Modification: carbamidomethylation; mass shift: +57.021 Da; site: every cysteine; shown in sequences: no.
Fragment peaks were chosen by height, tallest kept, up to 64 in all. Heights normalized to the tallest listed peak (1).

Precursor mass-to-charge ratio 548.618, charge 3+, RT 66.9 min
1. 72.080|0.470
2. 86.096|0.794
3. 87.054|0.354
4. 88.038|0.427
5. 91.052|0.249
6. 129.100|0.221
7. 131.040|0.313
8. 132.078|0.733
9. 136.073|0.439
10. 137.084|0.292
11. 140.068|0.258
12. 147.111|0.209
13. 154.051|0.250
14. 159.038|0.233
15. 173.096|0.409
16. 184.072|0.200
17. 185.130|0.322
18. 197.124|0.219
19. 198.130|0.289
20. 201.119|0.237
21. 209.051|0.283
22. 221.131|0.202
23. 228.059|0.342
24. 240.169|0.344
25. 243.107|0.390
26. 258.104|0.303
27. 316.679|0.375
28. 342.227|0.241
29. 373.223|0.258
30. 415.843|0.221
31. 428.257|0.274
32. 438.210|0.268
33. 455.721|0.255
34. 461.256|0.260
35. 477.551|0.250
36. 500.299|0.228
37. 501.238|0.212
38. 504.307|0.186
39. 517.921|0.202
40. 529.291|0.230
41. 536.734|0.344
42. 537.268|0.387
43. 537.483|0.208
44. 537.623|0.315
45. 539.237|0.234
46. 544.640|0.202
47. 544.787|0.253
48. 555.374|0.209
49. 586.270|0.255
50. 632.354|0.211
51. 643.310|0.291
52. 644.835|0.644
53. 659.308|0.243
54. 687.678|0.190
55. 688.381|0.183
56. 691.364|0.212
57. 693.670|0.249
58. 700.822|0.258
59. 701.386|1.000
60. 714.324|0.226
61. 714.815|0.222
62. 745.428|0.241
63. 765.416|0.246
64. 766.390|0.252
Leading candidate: NQLAEVDELEDKLK
Estimated probability: 98%
Other candidates: nothing close
Modified residues: none | Intensity explained: 33% | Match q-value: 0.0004 | From protein: Heat shock 70 kDa protein (L484_018081, W9QV79) | Order not shown by the fragments: A4-E5, V6-E8, E10-L13
Fragment annotation: y1 = 147.111; y5 = 632.354; y5(2+) = 316.679; y6 = 745.428; y6(2+) = 373.223; y9(2+) = 544.787; y11(2+) = 644.835; y12(2+) = 701.386; y13(2+) = 765.416; b2 = 243.107; y1-H2O = 129.100; b5-NH3 = 539.237; a1 = 87.054; imm V = 72.080; imm L/I = 86.096; imm D = 88.038

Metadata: Species of origin: Morus alba. For digestion, trypsin was used. Instrument: 6550 iFunnel Q-TOF LC/MS (fragmentation by CID).